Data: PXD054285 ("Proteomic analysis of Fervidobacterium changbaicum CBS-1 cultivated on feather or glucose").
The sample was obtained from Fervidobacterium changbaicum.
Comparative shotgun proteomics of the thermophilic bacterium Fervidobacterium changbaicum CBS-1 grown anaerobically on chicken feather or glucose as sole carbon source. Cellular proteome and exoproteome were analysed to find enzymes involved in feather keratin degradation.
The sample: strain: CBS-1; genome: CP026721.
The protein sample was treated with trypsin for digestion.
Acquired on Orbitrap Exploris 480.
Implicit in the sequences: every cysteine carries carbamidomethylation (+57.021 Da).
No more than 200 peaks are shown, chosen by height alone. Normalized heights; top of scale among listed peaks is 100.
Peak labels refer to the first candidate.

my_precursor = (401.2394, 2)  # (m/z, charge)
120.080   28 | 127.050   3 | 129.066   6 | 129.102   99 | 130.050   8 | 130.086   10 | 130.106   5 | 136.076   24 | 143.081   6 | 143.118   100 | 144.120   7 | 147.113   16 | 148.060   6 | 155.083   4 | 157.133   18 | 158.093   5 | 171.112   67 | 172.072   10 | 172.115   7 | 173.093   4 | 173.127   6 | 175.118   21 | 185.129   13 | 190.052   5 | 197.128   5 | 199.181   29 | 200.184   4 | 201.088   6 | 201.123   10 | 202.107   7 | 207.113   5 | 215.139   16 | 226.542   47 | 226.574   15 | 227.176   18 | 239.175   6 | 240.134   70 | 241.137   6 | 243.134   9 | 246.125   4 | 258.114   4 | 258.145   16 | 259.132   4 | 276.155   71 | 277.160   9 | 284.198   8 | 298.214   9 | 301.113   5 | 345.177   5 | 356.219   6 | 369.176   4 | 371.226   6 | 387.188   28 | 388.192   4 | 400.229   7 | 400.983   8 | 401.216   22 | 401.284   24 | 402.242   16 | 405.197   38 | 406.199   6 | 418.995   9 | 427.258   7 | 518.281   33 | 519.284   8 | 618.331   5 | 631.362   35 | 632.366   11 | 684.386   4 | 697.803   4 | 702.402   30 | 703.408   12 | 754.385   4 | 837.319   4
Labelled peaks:
130.050 → y1-H2O
143.118 → a2
144.120 → a2 isotope
148.060 → y1
157.133 → internal AL-CO
171.112 → b2
172.115 → b2 isotope
185.129 → internal AL
199.181 → internal LI-CO
200.184 → internal LI-CO isotope
215.139 → internal IE-CO
227.176 → internal LI
243.134 → internal IE
258.145 → y2-H2O
259.132 → y2-NH3
276.155 → y2
277.160 → y2 isotope
284.198 → b3
298.214 → internal ALI
356.219 → internal LIE
371.226 → internal IEK
387.188 → y3-H2O
388.192 → y3-H2O isotope
405.197 → y3
406.199 → y3 isotope
427.258 → internal ALIE
518.281 → y4
519.284 → y4 isotope
631.362 → y5
632.366 → y5 isotope
684.386 → y6-H2O
702.402 → y6
703.408 → y6 isotope
Call: VALIEKE
Estimated confidence: firm
Mass error: -0.2 ppm | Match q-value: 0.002 | Measured neutral mass: 800.464 Da | Cleavage: one end was not made by the enzyme